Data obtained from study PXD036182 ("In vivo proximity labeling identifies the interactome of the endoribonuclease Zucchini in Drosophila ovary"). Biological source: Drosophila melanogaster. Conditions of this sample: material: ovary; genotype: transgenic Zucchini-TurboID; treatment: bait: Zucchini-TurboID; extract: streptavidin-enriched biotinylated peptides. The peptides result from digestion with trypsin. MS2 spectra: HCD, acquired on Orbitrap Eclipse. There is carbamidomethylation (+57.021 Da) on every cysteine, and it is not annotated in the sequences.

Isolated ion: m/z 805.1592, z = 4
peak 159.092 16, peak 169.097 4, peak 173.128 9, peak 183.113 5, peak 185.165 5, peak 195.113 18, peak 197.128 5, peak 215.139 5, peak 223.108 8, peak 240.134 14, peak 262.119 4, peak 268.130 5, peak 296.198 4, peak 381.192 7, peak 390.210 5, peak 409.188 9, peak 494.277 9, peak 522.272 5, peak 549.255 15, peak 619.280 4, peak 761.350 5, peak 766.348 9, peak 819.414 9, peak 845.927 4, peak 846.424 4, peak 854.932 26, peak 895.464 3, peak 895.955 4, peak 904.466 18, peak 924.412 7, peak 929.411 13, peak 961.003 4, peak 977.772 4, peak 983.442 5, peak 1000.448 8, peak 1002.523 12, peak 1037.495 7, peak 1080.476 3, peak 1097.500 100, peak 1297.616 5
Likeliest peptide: MKETAEAYLGKTVTNAVITVPAYFNDSQR
Certainty: very likely
Formula: C142H225N37O46S
Error: -1.5 ppm
Cleavages seen: 13 of 28
Organism: Drosophila melanogaster
Fragment matches:
PA internal	169.097
VP internal	197.128
IT internal	215.139
FN internal	262.119
y3	390.210
y9^2	549.255
y5	619.280
b7	761.350
y6	766.348
b15^2	819.414
b16-H2O^2	845.927
b16-NH3^2	846.424
b16^2	854.932
b17-H2O^2	895.464
b17-NH3^2	895.955
b17^2	904.466
b8	924.412
y7	929.411
b18^2	961.003
y8	1000.448
b19-H2O^2	1002.523
b9	1037.495
y9-NH3	1080.476
y9	1097.500
y11	1297.616